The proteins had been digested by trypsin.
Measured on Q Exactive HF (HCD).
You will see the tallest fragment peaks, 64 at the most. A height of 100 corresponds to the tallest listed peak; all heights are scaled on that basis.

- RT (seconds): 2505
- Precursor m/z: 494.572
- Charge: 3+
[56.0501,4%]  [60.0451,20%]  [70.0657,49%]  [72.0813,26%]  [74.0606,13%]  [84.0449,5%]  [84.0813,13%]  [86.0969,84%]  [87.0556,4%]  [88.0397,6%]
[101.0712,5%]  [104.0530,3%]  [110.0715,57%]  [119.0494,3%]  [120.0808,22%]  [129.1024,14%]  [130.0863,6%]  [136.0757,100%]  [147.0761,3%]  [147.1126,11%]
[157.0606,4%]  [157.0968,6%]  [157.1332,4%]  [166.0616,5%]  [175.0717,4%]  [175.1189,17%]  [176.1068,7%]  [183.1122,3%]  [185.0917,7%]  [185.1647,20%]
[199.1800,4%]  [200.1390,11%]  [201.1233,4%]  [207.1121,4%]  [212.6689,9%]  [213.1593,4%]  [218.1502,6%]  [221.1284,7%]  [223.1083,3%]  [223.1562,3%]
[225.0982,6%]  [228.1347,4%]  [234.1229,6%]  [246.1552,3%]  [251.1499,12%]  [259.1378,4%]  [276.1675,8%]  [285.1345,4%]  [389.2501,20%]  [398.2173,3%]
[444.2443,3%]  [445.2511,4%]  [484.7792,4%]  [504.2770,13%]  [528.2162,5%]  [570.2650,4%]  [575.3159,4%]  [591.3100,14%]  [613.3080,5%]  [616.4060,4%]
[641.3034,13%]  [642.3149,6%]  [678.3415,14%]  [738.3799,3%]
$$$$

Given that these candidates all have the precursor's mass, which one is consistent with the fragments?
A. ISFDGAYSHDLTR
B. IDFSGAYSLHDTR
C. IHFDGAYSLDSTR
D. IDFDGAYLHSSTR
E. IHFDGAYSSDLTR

Option E. Compare the matched b and y ions: 6 for A, 2 for B, 8 for C, 2 for D and 10 for E.

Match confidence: very high, 99%
Fragment ions:
- 175.1189: y1
- 276.1675: y2
- 389.2501: y3
- 504.2770: y4
- 591.3100: y5
- 678.3415: y6
- 251.1499: b2
- 398.2173: b3
- 570.2650: b5
- 641.3034: b6
- 259.1378: y2-NH3
- 223.1562: a2
- 613.3080: a6
- 147.0761: int SS-CO
- 157.0606: int SS-H2O
- 175.0717: int SS
- 285.1345: int HF
- 60.0451: immonium S
- 74.0606: immonium T
- 86.0969: immonium L/I
- 88.0397: immonium D
- 110.0715: immonium H
- 120.0808: immonium F
- 136.0757: immonium Y